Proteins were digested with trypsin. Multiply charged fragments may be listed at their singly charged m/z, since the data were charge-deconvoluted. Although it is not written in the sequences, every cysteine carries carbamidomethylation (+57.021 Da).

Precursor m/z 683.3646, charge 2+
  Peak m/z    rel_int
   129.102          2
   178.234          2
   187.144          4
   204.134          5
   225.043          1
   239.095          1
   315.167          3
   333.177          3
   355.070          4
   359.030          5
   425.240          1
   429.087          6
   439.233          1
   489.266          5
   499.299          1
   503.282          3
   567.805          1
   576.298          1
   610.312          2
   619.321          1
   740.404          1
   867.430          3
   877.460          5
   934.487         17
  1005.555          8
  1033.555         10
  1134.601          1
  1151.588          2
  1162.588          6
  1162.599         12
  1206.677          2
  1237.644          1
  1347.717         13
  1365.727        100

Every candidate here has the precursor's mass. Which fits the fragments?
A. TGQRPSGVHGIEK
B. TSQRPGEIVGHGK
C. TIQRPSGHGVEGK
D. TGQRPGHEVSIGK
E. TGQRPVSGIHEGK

Option C.

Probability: 0.99
Annotation: y_1-H2O+ (129.102), a_2+ (187.144), y_2+ (204.134), y_3-H2O+ (315.167), y_3+ (333.177), b_8++ (439.233), y_5+ (489.266), b_4+ (499.299), y_11++ (576.298), b_12++ (610.312), b_7+ (740.404), y_9+ (867.430), b_8+ (877.460), b_9+ (934.487), a_10+ (1005.555), b_10+ (1033.555), a_11+ (1134.601), y_11+ (1151.588), b_11+ (1162.599), p+ (1365.727)